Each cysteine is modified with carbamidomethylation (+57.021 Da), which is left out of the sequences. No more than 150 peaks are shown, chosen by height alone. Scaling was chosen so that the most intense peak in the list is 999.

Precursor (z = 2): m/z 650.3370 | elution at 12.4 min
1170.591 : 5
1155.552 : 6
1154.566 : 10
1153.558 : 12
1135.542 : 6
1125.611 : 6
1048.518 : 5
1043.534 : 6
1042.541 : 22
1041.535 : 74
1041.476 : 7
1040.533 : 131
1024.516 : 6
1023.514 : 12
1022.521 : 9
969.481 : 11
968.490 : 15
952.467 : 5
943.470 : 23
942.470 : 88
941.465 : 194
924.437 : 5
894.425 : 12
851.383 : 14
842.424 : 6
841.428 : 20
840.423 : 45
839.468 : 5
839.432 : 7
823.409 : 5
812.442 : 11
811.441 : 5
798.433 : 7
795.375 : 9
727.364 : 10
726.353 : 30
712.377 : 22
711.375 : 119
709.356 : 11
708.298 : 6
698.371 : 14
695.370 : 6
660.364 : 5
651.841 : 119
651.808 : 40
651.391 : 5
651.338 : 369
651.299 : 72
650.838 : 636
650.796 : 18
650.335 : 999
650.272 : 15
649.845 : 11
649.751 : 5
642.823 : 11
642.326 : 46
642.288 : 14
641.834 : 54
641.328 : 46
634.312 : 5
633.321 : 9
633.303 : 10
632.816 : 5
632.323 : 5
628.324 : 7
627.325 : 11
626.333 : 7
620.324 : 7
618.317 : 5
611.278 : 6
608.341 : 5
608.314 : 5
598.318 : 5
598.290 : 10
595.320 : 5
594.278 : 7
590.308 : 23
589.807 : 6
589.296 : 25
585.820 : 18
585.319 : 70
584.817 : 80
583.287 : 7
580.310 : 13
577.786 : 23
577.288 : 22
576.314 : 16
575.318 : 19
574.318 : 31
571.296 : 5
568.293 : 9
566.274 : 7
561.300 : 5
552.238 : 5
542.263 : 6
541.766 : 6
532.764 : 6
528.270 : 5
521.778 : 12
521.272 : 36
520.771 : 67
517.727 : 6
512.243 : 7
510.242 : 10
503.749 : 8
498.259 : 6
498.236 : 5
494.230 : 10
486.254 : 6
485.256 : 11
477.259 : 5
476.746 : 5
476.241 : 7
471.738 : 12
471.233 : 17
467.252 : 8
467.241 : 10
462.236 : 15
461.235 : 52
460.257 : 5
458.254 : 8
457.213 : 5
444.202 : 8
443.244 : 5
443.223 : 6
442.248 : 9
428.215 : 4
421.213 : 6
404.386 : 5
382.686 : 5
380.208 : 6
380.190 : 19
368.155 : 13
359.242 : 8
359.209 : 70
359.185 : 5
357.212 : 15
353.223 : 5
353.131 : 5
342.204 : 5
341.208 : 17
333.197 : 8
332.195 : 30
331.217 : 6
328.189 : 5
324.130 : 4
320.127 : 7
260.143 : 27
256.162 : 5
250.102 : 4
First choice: MKVTEHIENAK, confident
Molecular formula: C55H94N16O18S
Calculated monoisotopic mass: 1298.6653 Da
Mass error: -4.5 ppm
Explained intensity: 83%
Cleavages seen: 10 of 10
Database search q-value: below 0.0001
Order not fixed by the main ion series: none
Labelled peaks: 260.143 is b2, 331.217 is a3, 332.195 is y3, 333.197 is y3 M+1, 359.209 is b3, 368.155 is TEH internal, 380.190 is EHI internal, 428.215 is IENA internal, 442.248 is b4-H2O, 443.223 is y4-H2O, 444.202 is y4-NH3, 460.257 is b4, 461.235 is y4, 462.236 is y4 M+1, 471.233 is y8++, 471.738 is y8++ M+1, 476.241 is b8-NH3++, 476.746 is b8-NH3++ M+1, 494.230 is HIEN internal, 520.771 is y9++, 521.272 is y9++ M+1, 521.778 is y9++ M+2, 532.764 is b9-H2O++, 541.766 is b9++, 542.263 is b9++ M+1, 561.300 is a5, 571.296 is b5-H2O, 574.318 is y5, 575.318 is y5 M+1, 577.288 is b10++, 577.786 is b10++ M+1, 584.817 is y10++, 585.319 is y10++ M+1, 585.820 is y10++ M+2, 589.296 is b5, 641.328 is parent-H2O++, 641.834 is parent-NH3++, 650.335 is parent++, 650.838 is parent++ M+1, 651.338 is parent++ M+2, 651.841 is parent++ M+3, 711.375 is y6, 712.377 is y6 M+1, 726.353 is b6, 811.441 is a7, 839.432 is b7, 840.423 is y7, 841.428 is y7 M+1, 842.424 is y7 M+2, 924.437 is y8-NH3, 941.465 is y8, 942.470 is y8 M+1, 943.470 is y8 M+2, 968.490 is b8, 1022.521 is y9-H2O, 1023.514 is y9-NH3, 1024.516 is y9-NH3 M+1, 1040.533 is y9, 1041.535 is y9 M+1, 1042.541 is y9 M+2, 1135.542 is b10-H2O, 1153.558 is b10, 1154.566 is b10 M+1

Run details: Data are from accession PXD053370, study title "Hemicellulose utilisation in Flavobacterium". Taxon: Flavobacterium sp. F52. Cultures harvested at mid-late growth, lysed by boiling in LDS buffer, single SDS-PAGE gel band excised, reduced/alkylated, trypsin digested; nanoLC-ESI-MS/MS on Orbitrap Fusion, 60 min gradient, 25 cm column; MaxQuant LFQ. The protein sample was treated with trypsin for digestion. Instrument: Orbitrap Fusion.